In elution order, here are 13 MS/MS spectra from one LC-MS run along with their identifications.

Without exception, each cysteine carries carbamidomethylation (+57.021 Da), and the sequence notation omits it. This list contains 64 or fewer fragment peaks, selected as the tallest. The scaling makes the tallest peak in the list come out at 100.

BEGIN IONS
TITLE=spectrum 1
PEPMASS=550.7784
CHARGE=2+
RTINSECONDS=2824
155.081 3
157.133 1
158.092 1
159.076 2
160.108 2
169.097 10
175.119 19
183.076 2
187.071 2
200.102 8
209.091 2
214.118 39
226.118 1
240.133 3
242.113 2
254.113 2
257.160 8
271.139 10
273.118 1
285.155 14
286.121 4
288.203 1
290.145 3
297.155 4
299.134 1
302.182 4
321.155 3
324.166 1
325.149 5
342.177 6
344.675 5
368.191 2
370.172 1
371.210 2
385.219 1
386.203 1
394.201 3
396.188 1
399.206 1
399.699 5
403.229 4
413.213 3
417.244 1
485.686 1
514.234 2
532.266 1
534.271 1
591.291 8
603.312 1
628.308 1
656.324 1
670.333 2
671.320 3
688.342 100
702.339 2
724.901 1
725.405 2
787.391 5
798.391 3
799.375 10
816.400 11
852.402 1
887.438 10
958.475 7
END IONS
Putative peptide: AAAAQPGMIDR (confident, 99%)
Intensity explained: 82%
Bond coverage: 9 of 10
Taxon: Ruegeria pomeroyi
Observed mass: 1099.542 Da
Residues the ladder does not order: none
Identified fragments:
m/z 688.342: y6
m/z 214.118: b3
m/z 175.119: y1
m/z 285.155: b4
m/z 816.400: y7
m/z 271.139: int. AAQ
m/z 887.438: y8
m/z 799.375: y7-NH3
m/z 200.102: int. AQ
m/z 257.160: a4
m/z 591.291: y5
m/z 958.475: y9
m/z 342.177: int. AAAQ
m/z 344.675: y6++
m/z 399.699: y7-H2O++
m/z 403.229: y3
m/z 286.121: int. PGM
m/z 297.155: int. AQP
m/z 671.320: y6-NH3
m/z 798.391: y7-H2O
m/z 290.145: y2
m/z 413.213: b5
m/z 155.081: int. PG
m/z 368.191: int. AAQP
m/z 514.234: int. PGMID
m/z 670.333: y6-H2O
m/z 534.271: y4
m/z 158.092: y1-NH3
m/z 386.203: y3-NH3
m/z 226.118: int. QP
m/z 396.188: b5-NH3
m/z 273.118: y2-NH3
m/z 399.206: int. PGMI
m/z 385.219: y3-H2O

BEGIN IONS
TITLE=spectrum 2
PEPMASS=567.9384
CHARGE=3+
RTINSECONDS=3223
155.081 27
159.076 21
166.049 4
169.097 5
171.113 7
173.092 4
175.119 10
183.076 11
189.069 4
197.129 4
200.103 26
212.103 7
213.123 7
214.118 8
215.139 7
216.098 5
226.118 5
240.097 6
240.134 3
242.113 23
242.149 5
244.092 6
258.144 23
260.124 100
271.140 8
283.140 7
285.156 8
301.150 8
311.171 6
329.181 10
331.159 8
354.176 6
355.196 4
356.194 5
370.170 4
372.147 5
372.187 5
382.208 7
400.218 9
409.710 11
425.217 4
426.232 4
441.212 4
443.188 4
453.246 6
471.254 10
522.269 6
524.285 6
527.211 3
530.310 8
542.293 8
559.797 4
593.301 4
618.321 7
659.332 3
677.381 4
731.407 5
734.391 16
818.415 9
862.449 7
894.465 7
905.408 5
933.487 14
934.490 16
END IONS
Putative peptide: SAVAAAAASQTANEQAPGS (fairly confident, 90%)
Intensity explained: 58%
Bond coverage: 8 of 18
Taxon: Ruegeria pomeroyi
Observed mass: 1700.793 Da
Residues the ladder does not order: S1-A2, A8-Q15, P17-S19
Identified fragments:
m/z 260.124: y3
m/z 155.081: int. PG
m/z 258.144: b3
m/z 242.113: y3-H2O
m/z 159.076: b2
m/z 471.254: b6
m/z 329.181: b4
m/z 400.218: b5
m/z 542.293: b7
m/z 285.156: int. AAAA
m/z 214.118: int. AAA
m/z 301.150: int. QTA
m/z 331.159: y4
m/z 283.140: int. QTA-H2O
m/z 171.113: int. AV
m/z 382.208: b5-H2O
m/z 354.176: int. QAPG
m/z 244.092: int. NE
m/z 453.246: b6-H2O
m/z 311.171: b4-H2O
m/z 524.285: b7-H2O
m/z 216.098: int. SQ
m/z 226.118: int. APG
m/z 242.149: int. AVA
m/z 169.097: int. AP
m/z 443.188: int. ANEQ
m/z 173.092: int. TA
m/z 441.212: y5-H2O
m/z 240.134: b3-H2O
Probably co-isolated: AQAQGFGGQIR, 2+, precursor 566.79. Ions: y1 175.119, b2 200.103, b3 271.140, y7 734.391, y8 862.449, y9 933.487

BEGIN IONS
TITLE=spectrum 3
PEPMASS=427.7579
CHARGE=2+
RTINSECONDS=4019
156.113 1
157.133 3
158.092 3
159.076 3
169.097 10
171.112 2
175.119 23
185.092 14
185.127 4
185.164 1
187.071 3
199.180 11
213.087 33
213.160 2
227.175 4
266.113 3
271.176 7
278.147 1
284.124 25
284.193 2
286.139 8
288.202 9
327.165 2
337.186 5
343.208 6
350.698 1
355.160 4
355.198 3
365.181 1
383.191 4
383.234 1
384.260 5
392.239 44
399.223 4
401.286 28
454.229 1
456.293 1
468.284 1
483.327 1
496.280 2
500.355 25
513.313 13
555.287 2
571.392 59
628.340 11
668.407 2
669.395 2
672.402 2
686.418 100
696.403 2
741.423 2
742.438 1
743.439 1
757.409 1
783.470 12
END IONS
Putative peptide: APDAVLLR (confident, 99%)
Intensity explained: 87%
Bond coverage: 7 of 7
Taxon: Ruegeria pomeroyi
Observed mass: 853.501 Da
Residues the ladder does not order: none
Identified fragments:
m/z 686.418: y6
m/z 571.392: y5
m/z 392.239: y7++
m/z 213.087: int. PD
m/z 401.286: y3
m/z 500.355: y4
m/z 284.124: b3
m/z 175.119: y1
m/z 185.092: int. PD-CO
m/z 783.470: y7
m/z 199.180: int. LL-CO
m/z 169.097: b2
m/z 288.202: y2
m/z 286.139: int. DAV
m/z 271.176: y2-NH3
m/z 384.260: y3-NH3
m/z 383.191: int. PDAV
m/z 355.160: b4
m/z 399.223: int. DAVL
m/z 227.175: int. LL
m/z 187.071: int. DA
m/z 158.092: y1-NH3
m/z 159.076: int. DA-CO
m/z 266.113: b3-H2O
m/z 327.165: a4
m/z 668.407: y6-H2O
m/z 213.160: int. VL
m/z 669.395: y6-NH3
m/z 171.112: int. AV
m/z 383.234: y7-H2O++
m/z 185.164: int. VL-CO
m/z 454.229: b5
m/z 483.327: y4-NH3

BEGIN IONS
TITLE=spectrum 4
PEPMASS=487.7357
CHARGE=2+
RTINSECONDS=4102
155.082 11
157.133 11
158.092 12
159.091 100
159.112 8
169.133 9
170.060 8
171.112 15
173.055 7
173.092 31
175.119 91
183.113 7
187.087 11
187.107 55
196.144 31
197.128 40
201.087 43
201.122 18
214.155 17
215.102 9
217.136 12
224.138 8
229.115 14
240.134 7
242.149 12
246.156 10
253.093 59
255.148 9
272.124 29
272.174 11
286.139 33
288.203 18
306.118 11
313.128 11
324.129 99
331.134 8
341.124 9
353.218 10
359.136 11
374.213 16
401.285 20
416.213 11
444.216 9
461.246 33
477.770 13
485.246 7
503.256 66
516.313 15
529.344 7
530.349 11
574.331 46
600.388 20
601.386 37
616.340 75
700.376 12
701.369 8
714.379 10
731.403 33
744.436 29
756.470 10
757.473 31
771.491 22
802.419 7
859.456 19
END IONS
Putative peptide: DGWIEQAR (confident, 99%)
Intensity explained: 28%
Bond coverage: 6 of 7
Taxon: Ruegeria pomeroyi
Observed mass: 973.457 Da
Residues the ladder does not order: D1-G2
Identified fragments:
m/z 159.091: imm. W
m/z 175.119: y1
m/z 616.340: y5
m/z 503.256: y4
m/z 374.213: y3
m/z 158.092: y1-NH3
m/z 359.136: b3
m/z 246.156: y2
m/z 341.124: b3-H2O
m/z 173.055: b2
m/z 485.246: y4-H2O
m/z 802.419: y6

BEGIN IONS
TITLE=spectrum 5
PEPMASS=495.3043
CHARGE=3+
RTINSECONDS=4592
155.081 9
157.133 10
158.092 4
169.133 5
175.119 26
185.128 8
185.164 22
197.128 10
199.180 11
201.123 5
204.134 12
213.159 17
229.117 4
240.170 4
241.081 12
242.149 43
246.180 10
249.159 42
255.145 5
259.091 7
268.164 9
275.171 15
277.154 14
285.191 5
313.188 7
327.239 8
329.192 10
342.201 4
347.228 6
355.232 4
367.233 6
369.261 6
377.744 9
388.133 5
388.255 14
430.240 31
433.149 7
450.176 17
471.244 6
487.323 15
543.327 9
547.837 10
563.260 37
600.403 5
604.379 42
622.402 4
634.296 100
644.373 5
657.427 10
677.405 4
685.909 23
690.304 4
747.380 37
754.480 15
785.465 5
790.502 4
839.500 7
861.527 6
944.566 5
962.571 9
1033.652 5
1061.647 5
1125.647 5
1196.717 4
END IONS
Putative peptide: IYLVRPVGPAATVK (fairly confident, 90%)
Intensity explained: 21%
Bond coverage: 6 of 13
Taxon: Ruegeria pomeroyi
Observed mass: 1482.891 Da
Residues the ladder does not order: V4-R5, P6-A11, V13-K14
Identified fragments:
m/z 249.159: a2
m/z 604.379: y12++
m/z 685.909: y13++
m/z 277.154: b2
m/z 246.180: y2
m/z 547.837: y11++
m/z 313.188: y7-H2O++
m/z 839.500: y9
m/z 369.261: int. LVR
m/z 347.228: y3
m/z 201.123: y4-NH3++
Probably co-isolated: IVEEEQPGIVLAGK, 3+, precursor 494.61. Ions: y2 204.134, b2 213.159, y3 275.171, b3 342.201, y4 388.255, b4 471.244, y5 487.323, y6 600.403, y7 657.427, y8 754.480

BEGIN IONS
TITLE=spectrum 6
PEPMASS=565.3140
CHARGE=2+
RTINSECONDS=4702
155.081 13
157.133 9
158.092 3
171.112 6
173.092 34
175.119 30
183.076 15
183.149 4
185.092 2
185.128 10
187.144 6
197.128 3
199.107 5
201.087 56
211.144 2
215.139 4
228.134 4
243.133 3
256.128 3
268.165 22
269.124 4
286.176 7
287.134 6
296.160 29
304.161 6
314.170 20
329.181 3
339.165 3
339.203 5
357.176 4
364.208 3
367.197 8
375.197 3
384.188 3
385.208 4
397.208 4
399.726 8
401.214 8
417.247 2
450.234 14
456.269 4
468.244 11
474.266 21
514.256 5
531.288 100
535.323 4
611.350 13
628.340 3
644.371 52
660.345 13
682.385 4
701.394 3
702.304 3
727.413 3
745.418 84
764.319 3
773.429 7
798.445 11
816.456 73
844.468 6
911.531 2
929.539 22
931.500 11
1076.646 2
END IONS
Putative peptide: EALATLGGIER (confident, 99%)
Intensity explained: 80%
Bond coverage: 9 of 10
Taxon: Ruegeria pomeroyi
Observed mass: 1128.613 Da
Residues the ladder does not order: E1-A2
Identified fragments:
m/z 531.288: y5
m/z 745.418: y7
m/z 816.456: y8
m/z 201.087: b2
m/z 644.371: y6
m/z 173.092: a2
m/z 175.119: y1
m/z 296.160: b3-H2O
m/z 929.539: y9
m/z 474.266: y4
m/z 314.170: b3
m/z 183.076: b2-H2O
m/z 798.445: y8-H2O
m/z 468.244: b5-H2O
m/z 185.128: int. AL
m/z 157.133: int. AL-CO
m/z 399.726: y8-H2O++
m/z 367.197: b4-H2O
m/z 286.176: a3
m/z 187.144: int. TL-CO
m/z 304.161: y2
m/z 287.134: y2-NH3
m/z 171.112: int. LG
m/z 514.256: y5-NH3
m/z 357.176: int. GGIE
m/z 215.139: int. TL
m/z 456.269: y9-H2O++
m/z 385.208: b4
m/z 228.134: int. LGG
m/z 197.128: int. TL-H2O
m/z 158.092: y1-NH3
m/z 364.208: y7-H2O++
m/z 727.413: y7-H2O
m/z 329.181: int. TLGG
m/z 243.133: int. IE
m/z 911.531: y9-H2O
m/z 417.247: y3

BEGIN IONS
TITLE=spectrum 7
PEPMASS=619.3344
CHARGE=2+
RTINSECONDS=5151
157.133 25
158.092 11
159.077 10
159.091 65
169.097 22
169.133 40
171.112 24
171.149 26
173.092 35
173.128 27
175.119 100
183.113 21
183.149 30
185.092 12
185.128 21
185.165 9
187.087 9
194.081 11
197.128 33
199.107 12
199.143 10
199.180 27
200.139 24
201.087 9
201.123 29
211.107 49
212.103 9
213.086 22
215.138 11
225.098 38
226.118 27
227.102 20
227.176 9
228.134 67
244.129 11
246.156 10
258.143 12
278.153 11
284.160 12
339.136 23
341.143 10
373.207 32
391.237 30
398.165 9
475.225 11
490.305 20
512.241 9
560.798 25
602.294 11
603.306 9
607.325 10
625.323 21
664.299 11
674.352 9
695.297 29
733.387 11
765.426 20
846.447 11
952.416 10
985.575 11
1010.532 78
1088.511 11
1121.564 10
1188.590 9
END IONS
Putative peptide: VQSGTFGAVLMK (fairly confident, 90%)
Intensity explained: 25%
Bond coverage: 5 of 11
Taxon: Ruegeria pomeroyi
Observed mass: 1236.654 Da
Residues the ladder does not order: V1-Q2, S3-T5, F6-A8, M11-K12
Identified fragments:
m/z 1010.532: y10
m/z 228.134: b2
m/z 211.107: b2-NH3
m/z 391.237: y3
m/z 560.798: y11-H2O++
m/z 200.139: a2
m/z 765.426: y7
m/z 490.305: y4
m/z 602.294: b6-H2O
m/z 278.153: y2
m/z 1121.564: y11-NH3

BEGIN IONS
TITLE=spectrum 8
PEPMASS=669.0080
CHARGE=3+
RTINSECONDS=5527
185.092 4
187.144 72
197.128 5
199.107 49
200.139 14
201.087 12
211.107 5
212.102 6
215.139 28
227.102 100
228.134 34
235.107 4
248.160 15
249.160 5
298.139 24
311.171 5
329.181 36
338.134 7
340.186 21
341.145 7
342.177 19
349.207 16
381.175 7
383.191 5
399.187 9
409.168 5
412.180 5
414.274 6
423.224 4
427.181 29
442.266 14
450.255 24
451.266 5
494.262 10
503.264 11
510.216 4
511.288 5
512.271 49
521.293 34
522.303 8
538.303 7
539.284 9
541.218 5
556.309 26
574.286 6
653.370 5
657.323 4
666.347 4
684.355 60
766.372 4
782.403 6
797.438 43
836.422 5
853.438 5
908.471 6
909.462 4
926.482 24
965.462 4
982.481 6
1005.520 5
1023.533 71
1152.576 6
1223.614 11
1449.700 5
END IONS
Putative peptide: TINLNPEAEPEIYATTTK (confident, 99%)
Intensity explained: 89%
Bond coverage: 14 of 17
Taxon: Ruegeria pomeroyi
Observed mass: 2004.002 Da
Residues the ladder does not order: T1-I2, P6-E7, T17-K18
Identified fragments:
m/z 227.102: int. PE
m/z 187.144: a2
m/z 1023.533: y9
m/z 684.355: y6
m/z 512.271: y9++
m/z 199.107: int. PE-CO
m/z 797.438: y7
m/z 329.181: b3
m/z 521.293: y5
m/z 228.134: int. IN
m/z 427.181: int. PEAE
m/z 215.139: b2
m/z 556.309: b5
m/z 298.139: int. PEA
m/z 450.255: y4
m/z 926.482: y8
m/z 340.186: int. PEI
m/z 342.177: int. NLN
m/z 349.207: y3
m/z 248.160: y2
m/z 200.139: int. IN-CO
m/z 442.266: b4
m/z 201.087: int. EA
m/z 1223.614: y11
m/z 503.264: y9-H2O++
m/z 539.284: b5-NH3
m/z 341.145: int. NPE
m/z 538.303: b5-H2O
m/z 782.403: b7
m/z 212.102: int. NP
m/z 1152.576: y10
m/z 908.471: y8-H2O
m/z 982.481: b9
m/z 574.286: int. PEIYA
m/z 853.438: b8
m/z 1005.520: y9-H2O
m/z 1449.700: y13
m/z 412.180: int. NPEA
m/z 197.128: b2-H2O
m/z 311.171: b3-H2O
m/z 666.347: y6-H2O
m/z 965.462: b9-NH3
m/z 909.462: y8-NH3
m/z 235.107: int. YA

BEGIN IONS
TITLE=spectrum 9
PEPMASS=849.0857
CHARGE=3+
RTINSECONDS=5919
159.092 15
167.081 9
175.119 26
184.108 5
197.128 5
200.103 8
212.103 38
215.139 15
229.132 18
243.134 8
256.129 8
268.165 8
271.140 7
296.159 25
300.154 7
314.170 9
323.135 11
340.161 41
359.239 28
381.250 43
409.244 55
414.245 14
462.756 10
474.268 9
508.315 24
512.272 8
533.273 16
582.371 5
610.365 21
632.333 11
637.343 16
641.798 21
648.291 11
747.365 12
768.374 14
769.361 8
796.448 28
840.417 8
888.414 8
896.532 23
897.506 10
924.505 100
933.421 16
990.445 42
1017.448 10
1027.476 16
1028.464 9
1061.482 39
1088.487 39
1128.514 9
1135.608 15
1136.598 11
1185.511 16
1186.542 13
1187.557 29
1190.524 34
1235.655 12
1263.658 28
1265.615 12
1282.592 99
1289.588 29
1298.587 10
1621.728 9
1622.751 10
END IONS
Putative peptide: GVTRPVWQPNQPGTMQMYDLAR (confident, 99%)
Intensity explained: 44%
Bond coverage: 12 of 21
Taxon: Ruegeria pomeroyi
Observed mass: 2544.235 Da
Residues the ladder does not order: G1-R4, P5-V6, P9-N10, P12-G13, M15-Q16, M17-Y18, L20-A21
Identified fragments:
m/z 924.505: b8
m/z 1282.592: y11
m/z 340.161: int. QPN
m/z 796.448: b7
m/z 1263.658: b11
m/z 359.239: y3
m/z 175.119: y1
m/z 641.798: y11++
m/z 610.365: b6
m/z 229.132: y2-NH3
m/z 1027.476: y8
m/z 1135.608: b10
m/z 159.092: imm. W
m/z 414.245: b4
m/z 768.374: y6
m/z 1235.655: a11
m/z 632.333: b11++
m/z 462.756: b8++
m/z 1621.728: y14
m/z 1128.514: y9
m/z 474.268: y4
m/z 256.129: int. PGT
m/z 300.154: int. DLA
m/z 582.371: a6

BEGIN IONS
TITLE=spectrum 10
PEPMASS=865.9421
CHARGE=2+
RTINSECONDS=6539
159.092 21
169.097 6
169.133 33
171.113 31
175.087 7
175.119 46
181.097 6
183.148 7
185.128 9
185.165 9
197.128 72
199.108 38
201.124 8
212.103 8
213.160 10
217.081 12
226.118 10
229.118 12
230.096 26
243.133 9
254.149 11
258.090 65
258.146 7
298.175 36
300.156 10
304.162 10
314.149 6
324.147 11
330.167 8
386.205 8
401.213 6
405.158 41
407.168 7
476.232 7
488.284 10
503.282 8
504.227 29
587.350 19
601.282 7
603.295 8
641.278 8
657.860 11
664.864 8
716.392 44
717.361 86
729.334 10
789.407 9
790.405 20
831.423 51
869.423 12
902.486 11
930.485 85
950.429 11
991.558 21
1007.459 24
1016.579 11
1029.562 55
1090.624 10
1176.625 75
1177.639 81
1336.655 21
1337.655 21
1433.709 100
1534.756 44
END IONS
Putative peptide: VPTPCFVVDEVAIER (confident, 99%)
Intensity explained: 72%
Bond coverage: 12 of 14
Taxon: Ruegeria pomeroyi
Observed mass: 1729.870 Da
Residues the ladder does not order: V1-P2, A12-I13
Identified fragments:
m/z 1433.709: y12
m/z 717.361: y12++
m/z 930.485: y8
m/z 1176.625: y10
m/z 197.128: b2
m/z 258.090: int. PC
m/z 1029.562: y9
m/z 831.423: y7
m/z 175.119: y1
m/z 716.392: y6
m/z 1534.756: y13
m/z 405.158: int. PCF
m/z 199.108: int. PT
m/z 298.175: b3
m/z 169.133: a2
m/z 171.113: int. VA
m/z 504.227: int. PCFV
m/z 230.096: int. PC-CO
m/z 1337.655: y11 iso1
m/z 1336.655: y11
m/z 587.350: y5
m/z 229.118: int. EV
m/z 488.284: y4
m/z 304.162: y2
m/z 300.156: int. EVA
m/z 185.128: int. AI
m/z 243.133: int. IE
m/z 603.295: int. PCFVV
m/z 201.124: int. EV-CO
m/z 181.097: int. PT-H2O

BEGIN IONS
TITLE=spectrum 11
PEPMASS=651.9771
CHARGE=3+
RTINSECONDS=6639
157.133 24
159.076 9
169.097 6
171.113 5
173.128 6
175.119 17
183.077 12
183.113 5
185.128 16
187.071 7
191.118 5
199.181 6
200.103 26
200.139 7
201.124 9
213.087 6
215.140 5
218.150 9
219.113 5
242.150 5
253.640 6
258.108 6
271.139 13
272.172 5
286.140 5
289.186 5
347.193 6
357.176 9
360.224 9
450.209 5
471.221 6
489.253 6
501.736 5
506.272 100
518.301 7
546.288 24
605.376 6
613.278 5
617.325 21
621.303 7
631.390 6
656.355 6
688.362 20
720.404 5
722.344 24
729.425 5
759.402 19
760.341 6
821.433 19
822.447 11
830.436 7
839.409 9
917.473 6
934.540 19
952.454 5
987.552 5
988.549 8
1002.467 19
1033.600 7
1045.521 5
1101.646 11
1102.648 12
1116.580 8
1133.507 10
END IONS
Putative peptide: YPSGHAFLEMVTDPAYR (confident, 99%)
Intensity explained: 30%
Bond coverage: 8 of 16
Taxon: Ruegeria pomeroyi
Observed mass: 1952.909 Da
Residues the ladder does not order: Y1-A6, L8-E9, P14-Y16
Identified fragments:
m/z 506.272: y4
m/z 722.344: y6
m/z 1002.467: b9
m/z 175.119: y1
m/z 1133.507: b10
m/z 621.303: y5
m/z 253.640: y4++
m/z 760.341: b7
m/z 501.736: b9++
m/z 952.454: y8
m/z 613.278: b6
m/z 450.209: int. PSGHA
Probably co-isolated: ALGDVTVLAAGASAAAAGEAAAK, 3+, precursor 652.68. Ions: b2 185.128, y2 218.150, b3 242.150, y3 289.186, b4 357.176, y4 360.224, y6 546.288, y7 617.325, y8 688.362, y9 759.402, y10 830.436, y11 917.473, y13 1045.521

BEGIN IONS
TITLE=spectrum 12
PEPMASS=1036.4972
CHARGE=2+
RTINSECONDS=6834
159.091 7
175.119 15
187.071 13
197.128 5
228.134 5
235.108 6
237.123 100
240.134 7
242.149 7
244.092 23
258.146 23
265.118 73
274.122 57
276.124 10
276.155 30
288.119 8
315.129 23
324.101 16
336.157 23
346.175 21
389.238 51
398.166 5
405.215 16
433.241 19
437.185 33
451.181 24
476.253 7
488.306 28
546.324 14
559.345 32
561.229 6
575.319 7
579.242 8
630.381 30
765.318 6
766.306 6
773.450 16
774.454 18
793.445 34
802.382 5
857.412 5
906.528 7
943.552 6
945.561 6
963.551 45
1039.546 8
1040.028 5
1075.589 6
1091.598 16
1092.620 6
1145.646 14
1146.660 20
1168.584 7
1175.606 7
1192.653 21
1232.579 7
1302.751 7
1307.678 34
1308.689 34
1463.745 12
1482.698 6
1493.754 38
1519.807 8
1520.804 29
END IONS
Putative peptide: TYADQWDTQGLYAAVIEK (confident, 99%)
Intensity explained: 64%
Bond coverage: 15 of 17
Taxon: Ruegeria pomeroyi
Observed mass: 2070.980 Da
Residues the ladder does not order: T1-Y2, E17-K18
Identified fragments:
m/z 237.123: a2
m/z 265.118: b2
m/z 389.238: y3
m/z 963.551: y9
m/z 1493.754: y13
m/z 793.445: y7
m/z 1308.689: y12 iso1
m/z 1307.678: y12
m/z 559.345: y5
m/z 630.381: y6
m/z 276.155: y2
m/z 488.306: y4
m/z 451.181: b4
m/z 244.092: int. DQ
m/z 315.129: int. ADQ
m/z 336.157: b3
m/z 258.146: y2-H2O
m/z 1192.653: y11
m/z 405.215: int. GLYA
m/z 1091.598: y10
m/z 187.071: int. AD
m/z 579.242: b5
m/z 242.149: int. AAV
m/z 159.091: imm. W
m/z 906.528: y8
m/z 235.108: int. YA
m/z 561.229: b5-H2O
m/z 765.318: b6

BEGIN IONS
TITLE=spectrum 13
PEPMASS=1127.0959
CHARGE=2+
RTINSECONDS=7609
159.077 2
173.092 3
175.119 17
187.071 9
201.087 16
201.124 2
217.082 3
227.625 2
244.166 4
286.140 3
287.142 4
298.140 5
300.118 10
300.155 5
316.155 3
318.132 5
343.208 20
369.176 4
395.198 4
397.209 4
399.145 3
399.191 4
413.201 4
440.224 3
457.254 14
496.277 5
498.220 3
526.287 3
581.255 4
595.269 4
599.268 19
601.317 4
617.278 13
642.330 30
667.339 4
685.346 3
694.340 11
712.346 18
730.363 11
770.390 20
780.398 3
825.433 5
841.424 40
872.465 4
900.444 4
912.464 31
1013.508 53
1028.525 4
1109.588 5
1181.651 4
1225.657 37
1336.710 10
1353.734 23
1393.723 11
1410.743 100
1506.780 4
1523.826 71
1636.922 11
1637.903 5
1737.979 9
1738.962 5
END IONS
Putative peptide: AEVSETILGQVLTAAQGQNPAR (confident, 99%)
Intensity explained: 81%
Bond coverage: 15 of 21
Taxon: Ruegeria pomeroyi
Observed mass: 2252.177 Da
Residues the ladder does not order: A1-E2, S4-T6, V11-L12, G17-Q18, P20-A21
Identified fragments:
m/z 1410.743: y14
m/z 1523.826: y15
m/z 1013.508: y10
m/z 841.424: y8
m/z 1225.657: y12
m/z 912.464: y9
m/z 642.330: y6
m/z 1353.734: y13
m/z 343.208: y3
m/z 770.390: y7
m/z 599.268: b6-H2O
m/z 712.346: b7-H2O
m/z 175.119: y1
m/z 201.087: b2
m/z 457.254: y4
m/z 617.278: b6
m/z 730.363: b7
m/z 1636.922: y16
m/z 1393.723: y14-NH3
m/z 300.118: int. SET-H2O
m/z 300.155: b3
m/z 825.433: b8-H2O
m/z 318.132: int. SET
m/z 1109.588: b11-H2O
m/z 369.176: b4-H2O
m/z 1028.525: b10
m/z 498.220: b5-H2O
m/z 440.224: y4-NH3
m/z 217.082: int. SE
m/z 173.092: a2

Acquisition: The study covers Alteromonas macleodii and Ruegeria pomeroyi DSS-3. Protease used: trypsin. Instrument for these spectra: Orbitrap Fusion.